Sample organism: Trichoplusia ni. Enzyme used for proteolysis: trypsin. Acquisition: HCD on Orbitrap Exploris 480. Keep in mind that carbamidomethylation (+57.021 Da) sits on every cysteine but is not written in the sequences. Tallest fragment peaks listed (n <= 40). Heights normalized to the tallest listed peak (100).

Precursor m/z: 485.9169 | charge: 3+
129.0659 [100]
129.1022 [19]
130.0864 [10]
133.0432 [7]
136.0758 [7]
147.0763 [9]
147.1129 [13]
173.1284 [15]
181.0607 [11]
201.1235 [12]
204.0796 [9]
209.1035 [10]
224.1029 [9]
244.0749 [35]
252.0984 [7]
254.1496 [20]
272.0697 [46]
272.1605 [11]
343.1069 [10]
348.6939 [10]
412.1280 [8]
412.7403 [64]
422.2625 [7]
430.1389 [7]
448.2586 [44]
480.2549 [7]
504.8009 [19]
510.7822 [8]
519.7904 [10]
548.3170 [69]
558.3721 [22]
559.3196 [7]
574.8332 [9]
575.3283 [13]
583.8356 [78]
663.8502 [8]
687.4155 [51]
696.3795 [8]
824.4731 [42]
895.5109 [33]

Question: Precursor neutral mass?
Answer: Neutral mass = 3 × (m/z − 1.00728) = 1454.729 Da.

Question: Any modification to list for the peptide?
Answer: Modifications to report: none.

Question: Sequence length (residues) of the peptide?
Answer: A total of 13 residues.

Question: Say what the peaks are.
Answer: 129.1022 y1-H2O; 130.0864 y1-NH3; 133.0432 imm C(cam); 147.1129 y1; 201.1235 y2-NH3; 209.1035 internal AH; 272.0697 b2-H2O; 272.1605 y3-NH3; 343.1069 b3-H2O; 412.7403 y7^2; 430.1389 b4-H2O; 448.2586 y8^2; 504.8009 y9^2; 548.3170 y10^2; 558.3721 y5; 574.8332 y11-H2O^2; 575.3283 y11-NH3^2; 583.8356 y11^2; 663.8502 y12^2; 687.4155 y6; 824.4731 y7; 895.5109 y8

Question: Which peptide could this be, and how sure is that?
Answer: ECASLAHELRAAK, secure, 99%